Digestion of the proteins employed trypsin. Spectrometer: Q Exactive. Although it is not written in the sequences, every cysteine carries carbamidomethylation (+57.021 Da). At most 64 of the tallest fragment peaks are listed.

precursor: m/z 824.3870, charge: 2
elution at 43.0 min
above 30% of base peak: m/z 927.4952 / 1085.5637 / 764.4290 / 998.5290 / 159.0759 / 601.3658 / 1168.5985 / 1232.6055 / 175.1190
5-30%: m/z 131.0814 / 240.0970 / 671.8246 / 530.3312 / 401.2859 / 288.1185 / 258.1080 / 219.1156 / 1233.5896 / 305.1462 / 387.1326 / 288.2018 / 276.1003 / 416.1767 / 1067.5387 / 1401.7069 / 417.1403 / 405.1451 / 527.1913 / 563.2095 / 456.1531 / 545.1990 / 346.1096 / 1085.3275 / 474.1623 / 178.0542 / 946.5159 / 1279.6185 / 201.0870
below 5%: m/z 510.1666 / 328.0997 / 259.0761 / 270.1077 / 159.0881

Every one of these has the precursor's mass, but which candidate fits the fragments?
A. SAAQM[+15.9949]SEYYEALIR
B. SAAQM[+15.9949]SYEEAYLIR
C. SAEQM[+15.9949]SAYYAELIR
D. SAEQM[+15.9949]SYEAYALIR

Option C.

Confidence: 99%
Peak identities: 131.0814 (a2), 159.0759 (b2), 175.1190 (y1), 201.0870 (int(AE)), 240.0970 (int(EQ-H2O)), 258.1080 (int(EQ)), 270.1077 (b3-H2O), 276.1003 (int(QM[+15.9949])), 288.1185 (b3), 288.2018 (y2), 387.1326 (int(EQM[+15.9949]-H2O)), 401.2859 (y3), 405.1451 (int(EQM[+15.9949])), 416.1767 (b4), 530.3312 (y4), 545.1990 (b5-H2O), 563.2095 (b5), 601.3658 (y5), 671.8246 (y11-H2O 2+), 764.4290 (y6), 927.4952 (y7), 998.5290 (y8), 1067.5387 (y9-H2O), 1085.5637 (y9), 1168.5985 (y10-CH4SO), 1232.6055 (y10)